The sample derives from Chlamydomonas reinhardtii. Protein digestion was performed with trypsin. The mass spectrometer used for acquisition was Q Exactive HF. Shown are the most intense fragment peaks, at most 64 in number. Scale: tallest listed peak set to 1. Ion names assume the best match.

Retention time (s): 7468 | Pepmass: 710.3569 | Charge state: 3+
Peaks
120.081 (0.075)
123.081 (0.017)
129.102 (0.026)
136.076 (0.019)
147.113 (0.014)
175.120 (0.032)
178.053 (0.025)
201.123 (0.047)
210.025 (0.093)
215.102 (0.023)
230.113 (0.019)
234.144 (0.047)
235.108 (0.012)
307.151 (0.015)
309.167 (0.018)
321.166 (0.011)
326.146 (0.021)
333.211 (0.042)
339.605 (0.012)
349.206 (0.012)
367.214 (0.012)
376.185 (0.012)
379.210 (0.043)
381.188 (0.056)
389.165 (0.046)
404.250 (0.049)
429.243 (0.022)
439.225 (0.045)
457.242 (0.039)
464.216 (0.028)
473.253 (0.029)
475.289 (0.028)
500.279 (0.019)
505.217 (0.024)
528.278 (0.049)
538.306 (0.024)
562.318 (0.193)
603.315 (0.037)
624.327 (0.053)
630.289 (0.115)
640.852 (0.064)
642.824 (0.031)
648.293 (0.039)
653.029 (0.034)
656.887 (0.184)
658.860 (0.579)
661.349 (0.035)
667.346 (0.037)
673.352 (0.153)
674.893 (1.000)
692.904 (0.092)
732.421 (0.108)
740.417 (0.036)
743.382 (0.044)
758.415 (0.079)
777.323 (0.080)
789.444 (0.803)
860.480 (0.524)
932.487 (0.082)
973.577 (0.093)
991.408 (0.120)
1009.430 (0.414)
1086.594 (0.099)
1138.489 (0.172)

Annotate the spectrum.
Imm-F 120.081 | y1-H2O 129.102 | y1 147.113 | LS internal 201.123 | VD internal 215.102 | SAA internal 230.113 | y2 234.144 | y3 333.211 | DFL internal 376.185 | b6-H2O 2+ 389.165 | y4 404.250 | y5 475.289 | b8 2+ 505.217 | y6 562.318 | y18 3+ 624.327 | b5-H2O 630.289 | b5 648.293 | y14-H2O 2+ 658.860 | y19 3+ 667.346 | y8 732.421 | b6-H2O 777.323 | y9 789.444 | y10 860.480 | y11 973.577 | b8-H2O 991.408 | b8 1009.430 | b9-H2O 1138.489

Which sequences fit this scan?
EEKNFM(ox)VDFLAGGLSAAVSK (confident)